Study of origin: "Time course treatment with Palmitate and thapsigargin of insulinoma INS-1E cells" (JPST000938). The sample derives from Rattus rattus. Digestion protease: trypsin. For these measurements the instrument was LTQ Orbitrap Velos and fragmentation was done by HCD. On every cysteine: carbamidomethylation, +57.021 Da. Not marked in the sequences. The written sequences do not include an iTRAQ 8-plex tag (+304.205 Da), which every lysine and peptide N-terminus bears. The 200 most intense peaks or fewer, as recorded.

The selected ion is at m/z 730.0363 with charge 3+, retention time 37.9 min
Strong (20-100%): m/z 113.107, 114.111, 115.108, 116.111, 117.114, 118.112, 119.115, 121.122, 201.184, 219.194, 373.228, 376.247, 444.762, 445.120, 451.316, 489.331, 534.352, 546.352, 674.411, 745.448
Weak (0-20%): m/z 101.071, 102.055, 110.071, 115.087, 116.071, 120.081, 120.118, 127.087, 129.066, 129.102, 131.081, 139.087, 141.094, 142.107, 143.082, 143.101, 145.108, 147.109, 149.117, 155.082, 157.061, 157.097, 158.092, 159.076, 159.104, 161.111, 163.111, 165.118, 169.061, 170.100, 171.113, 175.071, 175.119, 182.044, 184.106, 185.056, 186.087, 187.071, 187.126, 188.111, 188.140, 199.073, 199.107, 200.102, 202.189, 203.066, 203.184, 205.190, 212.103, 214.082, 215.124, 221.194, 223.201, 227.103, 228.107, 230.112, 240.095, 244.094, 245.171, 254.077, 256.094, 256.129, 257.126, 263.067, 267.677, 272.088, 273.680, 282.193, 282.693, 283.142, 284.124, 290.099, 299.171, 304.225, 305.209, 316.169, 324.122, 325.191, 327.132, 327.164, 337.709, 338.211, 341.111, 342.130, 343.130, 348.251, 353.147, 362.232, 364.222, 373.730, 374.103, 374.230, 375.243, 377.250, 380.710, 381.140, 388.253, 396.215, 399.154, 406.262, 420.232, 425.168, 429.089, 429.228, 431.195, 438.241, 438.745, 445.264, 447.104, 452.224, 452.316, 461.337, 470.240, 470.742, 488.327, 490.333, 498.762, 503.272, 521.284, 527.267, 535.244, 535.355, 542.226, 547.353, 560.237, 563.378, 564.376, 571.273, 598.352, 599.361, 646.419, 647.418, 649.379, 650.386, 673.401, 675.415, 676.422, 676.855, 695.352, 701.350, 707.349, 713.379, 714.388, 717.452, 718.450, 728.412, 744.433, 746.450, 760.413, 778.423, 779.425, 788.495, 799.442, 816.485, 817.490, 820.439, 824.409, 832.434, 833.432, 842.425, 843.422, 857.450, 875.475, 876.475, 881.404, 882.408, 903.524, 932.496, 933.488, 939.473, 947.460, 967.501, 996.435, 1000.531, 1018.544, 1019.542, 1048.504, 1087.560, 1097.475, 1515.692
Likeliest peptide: ALGQAASDSSGPEDM[Oxidation]K, confident, 99%
Mods: oxidation on M15
Molecular formula: C76[13C]14H150N24[15N]2O34S
Mass error: -3.1 ppm
Explained intensity: 57%
Precursor neutral mass: 2187.087 Da
Assignments: 101.071 immonium Q, 102.055 immonium E, 113.107 reporter, 114.111 reporter, 115.108 reporter, 116.111 reporter, 117.114 reporter, 118.112 reporter, 119.115 reporter, 120.118 reporter, 121.122 reporter, 212.103 internal AAS-H2O, 230.112 internal AAS, 257.126 internal GQA, 272.088 internal SDS-H2O, 284.124 internal GPE, 290.099 internal SDS, 299.171 internal LGQ, 305.209 tag ion, 324.122 internal PED-H2O, 342.130 internal PED, 343.130 internal PED iso1, 348.251 a1, 376.247 b1, 377.250 b1 iso1, 399.154 internal GPED, 438.241 y5-CH4SO^2+, 438.745 y5-CH4SO^2+ iso1, 451.316 y1, 452.316 y1 iso1, 461.337 a2, 470.240 y5^2+, 470.742 y5^2+ iso1, 489.331 b2, 490.333 b2 iso1, 534.352 y2-CH4SO, 535.355 y2-CH4SO iso1, 546.352 b3, 547.353 b3 iso1, 598.352 y2, 599.361 y2 iso1, 646.419 a4, 647.418 a4 iso1, 649.379 y3-CH4SO, 650.386 y3-CH4SO iso1, 674.411 b4, 675.415 b4 iso1, 676.422 b4 iso2, 713.379 y3, 714.388 y3 iso1, 717.452 a5, 718.450 a5 iso1, 745.448 b5, 746.450 b5 iso1, 778.423 y4-CH4SO, 779.425 y4-CH4SO iso1, 788.495 a6, 816.485 b6, 817.490 b6 iso1, 824.409 y4-H2O, 842.425 y4, 843.422 y4 iso1, 875.475 y5-CH4SO, 876.475 y5-CH4SO iso1, 903.524 b7, 932.496 y6-CH4SO, 933.488 y6-CH4SO iso1, 939.473 y5, 1000.531 b8-H2O, 1018.544 b8, 1019.542 b8 iso1, 1087.560 b9-H2O